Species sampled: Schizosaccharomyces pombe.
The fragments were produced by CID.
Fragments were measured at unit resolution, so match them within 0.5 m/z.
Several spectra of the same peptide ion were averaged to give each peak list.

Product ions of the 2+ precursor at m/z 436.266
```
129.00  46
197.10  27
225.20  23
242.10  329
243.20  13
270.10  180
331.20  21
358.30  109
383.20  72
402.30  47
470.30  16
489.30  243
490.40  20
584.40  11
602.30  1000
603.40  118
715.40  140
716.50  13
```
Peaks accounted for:
y4 489.30
y5 602.30
y6 715.40
y6 2+ 358.30
b3 270.10
b4 383.20
a3 242.10
y4 isotope 490.40
y5 isotope 603.40
y6 isotope 716.50
Candidate: GVLIVNEK
Assignment confidence: 90%
Molecular formula: C39H70N10O12; Monoisotopic mass: 870.5175 Da; Bond coverage: 3 of 7; Species: Schizosaccharomyces pombe